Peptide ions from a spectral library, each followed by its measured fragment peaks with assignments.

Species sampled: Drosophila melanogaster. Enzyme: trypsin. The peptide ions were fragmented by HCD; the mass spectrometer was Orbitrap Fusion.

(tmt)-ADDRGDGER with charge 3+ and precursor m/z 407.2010
```
416.234=100 b2
209.050=96
361.183=93 y3
175.119=80 y1
402.683=70 y7^2
533.231=63 y5
230.170=62 intact tag
303.036=57
345.170=47 y6^2
531.261=39 b3
367.229=35
430.208=32 b6^2
548.287=30
301.207=28 b1
189.043=27
207.054=27
158.092=24 y1-17
344.249=23
262.184=20
444.184=20 internal DDRG
509.243=18
273.212=16 a1
476.209=15 y4
336.656=14 y6-17^2
255.109=14
326.145=14
515.221=13 y5-18
235.119=13
630.248=13
339.234=12
458.719=11 b7^2
602.252=11
248.181=11
394.216=11
532.245=11
543.215=10
504.287=10
187.071=10 internal GE
501.205=10
329.157=9 internal DRG
170.121=9
532.737=8
183.113=8
207.124=8
344.184=8 b4^2
487.226=8
600.273=8
459.276=8
902.360=7 y8-17
648.256=7
704.296=7
464.733=7
672.306=7 y6-17
174.153=7
166.053=6
524.225=6
394.170=6 y7-17^2
269.124=6
530.278=6
372.198=6
165.102=6
267.109=6
167.093=6
159.076=6 internal GE-28
```
Est. probability: 99%

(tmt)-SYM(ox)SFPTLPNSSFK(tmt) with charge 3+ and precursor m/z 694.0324
```
908.505=100 y6
861.402=61 b5
714.333=59 b4
376.276=50 y1
697.409=49 y4
523.344=45 y2
120.081=41 imm. F
230.170=35 intact tag
811.452=34 y5
610.376=33 y3
797.404=27 b5-64
833.407=25 a5
627.301=24 b3
212.103=23 internal PN
181.097=22 internal PT-18
769.409=22
696.323=22 b4-18
650.335=21 b4-64
480.266=20 b2
1041.492=18 b7-18
1059.503=18 b7
995.505=14 b7-64
977.494=13
454.756=13 y6^2
348.665=12
314.154=11
586.340=10
452.271=10 a2
699.424=10
891.479=10 y6-17
686.339=9 a4
199.108=9 internal PT
171.113=9 internal PT-28
563.303=9 b3-64
299.135=8 internal PNS
408.202=8
317.202=8 b1
794.424=8 y5-17
843.391=8 b5-18
248.181=7
167.082=7
779.393=7
184.108=6 internal PN-28
504.335=6
632.325=6
890.495=6 y6-18
357.670=6
1080.594=6
679.398=5 y4-18
967.510=5
951.476=5
1144.592=5 a8
622.340=5
341.146=5
487.272=5
207.113=5
1172.586=5 b8
445.750=4 y6-18^2
1108.589=4 b8-64
1015.474=4
1031.507=4 a7
294.181=4
175.119=4
822.421=4
```
Est. probability: 99%

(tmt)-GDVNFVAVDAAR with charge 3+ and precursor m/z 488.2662
```
615.330=100 b4
602.326=62 y6
120.081=45 imm. F
402.219=34 b2
762.399=30 b5
317.193=30 y3
734.404=24 a5
501.287=23 b3
431.781=21
562.340=21
433.297=20
531.289=17 y5
523.842=16
432.220=16 y4
175.119=15 y1
701.395=11 y7
587.336=11 a4
587.872=11
474.326=11
417.784=10
230.170=9 intact tag
286.140=9 internal AVD
532.355=7
229.130=6 y2-17
644.893=6
143.118=5 internal VA-28
376.276=5
586.377=5
158.093=5 y1-17
544.330=5
396.263=5
573.874=4
473.292=4 a3
357.177=4 internal AVDA
171.113=4 internal VA
136.076=4
415.194=4 y4-17
300.167=4 y3-17
187.071=3 internal DA
509.844=3
258.108=3 internal DAA
862.556=2
246.156=2 y2
219.149=2
1046.678=2
614.328=2
217.097=2
237.150=2
861.468=2 b6
215.103=2 internal DV
408.726=2
848.464=2 y8
330.234=2
570.309=2
975.641=2
816.446=2
186.124=2
585.299=2 y6-17
661.409=2
287.192=1 b1
329.146=1 internal DVN
571.341=1
518.314=1
329.182=1
```
Est. probability: 99%

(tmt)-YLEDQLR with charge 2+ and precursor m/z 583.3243
```
750.387=100 b4
416.261=80 y3
230.170=68 intact tag
1008.514=64
175.119=63 y1
1010.522=44
393.233=38 b1
878.446=37 b5
635.360=36 b3
506.317=34 b2
1007.516=29
531.288=22 y4
773.415=21 y6
158.092=21 y1-17
767.414=18
936.479=17
365.238=16 a1
850.451=14 a5
990.489=10
271.176=10 y2-17
660.331=9 y5
244.093=9 internal DQ
399.235=9 y3-17
381.224=8
993.498=8
120.081=8
288.203=8 y2
607.365=8 a3
398.251=8 y3-18
376.275=7
480.313=6
243.134=6 internal LE
478.322=6 a2
188.160=6
678.402=6
343.254=6
136.076=6 imm. Y
486.219=5 internal LEDQ
433.297=5
197.128=5
517.318=5
248.181=5
358.160=5 internal LED
514.262=5 y4-17
534.345=4
227.066=4
373.135=4 internal EDQ
382.208=4
156.113=4
156.077=4
176.160=4
186.153=4
355.124=4 internal EDQ-18
732.376=4 b4-18
743.413=3
652.387=3
716.378=3
214.155=3
312.155=3
860.436=3 b5-18
574.319=3 precursor-18^2
133.061=3
963.535=3
315.259=3
```
Est. probability: 99%